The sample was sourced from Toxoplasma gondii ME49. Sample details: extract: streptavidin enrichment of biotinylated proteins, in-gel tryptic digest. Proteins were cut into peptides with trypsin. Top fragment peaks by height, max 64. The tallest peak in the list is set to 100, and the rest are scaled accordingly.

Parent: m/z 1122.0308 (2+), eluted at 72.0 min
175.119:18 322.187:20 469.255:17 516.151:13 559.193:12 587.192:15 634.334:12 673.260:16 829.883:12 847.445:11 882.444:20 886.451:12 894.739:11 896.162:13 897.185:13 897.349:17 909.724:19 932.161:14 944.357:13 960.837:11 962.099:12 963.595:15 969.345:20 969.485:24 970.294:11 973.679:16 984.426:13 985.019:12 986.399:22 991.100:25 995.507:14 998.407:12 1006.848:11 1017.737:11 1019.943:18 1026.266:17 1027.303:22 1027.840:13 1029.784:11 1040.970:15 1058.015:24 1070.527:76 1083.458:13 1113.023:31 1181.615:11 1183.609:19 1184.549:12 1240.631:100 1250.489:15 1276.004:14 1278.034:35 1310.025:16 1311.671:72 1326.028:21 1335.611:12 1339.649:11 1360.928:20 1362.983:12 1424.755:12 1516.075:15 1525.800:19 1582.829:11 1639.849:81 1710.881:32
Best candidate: C(cam)GSNNAGGTLAGITSGENIFFR
ID confidence: firm, 99%
Modified residues: carbamidomethylation on C1
Elemental formula: C94H147N29O33S
Monoisotopic mass: 2242.0437 Da
Annotated peaks: 175.119 (y1); 322.187 (y2); 469.255 (y3); 516.151 (b5-NH3); 587.192 (b6-NH3); 882.444 (y7); 969.485 (y8); 986.399 (b11-NH3); 1070.527 (y9); 1113.023 (prec-H2O++); 1183.609 (y10); 1240.631 (y11); 1311.671 (y12); 1424.755 (y13); 1525.800 (y14); 1582.829 (y15); 1639.849 (y16); 1710.881 (y17)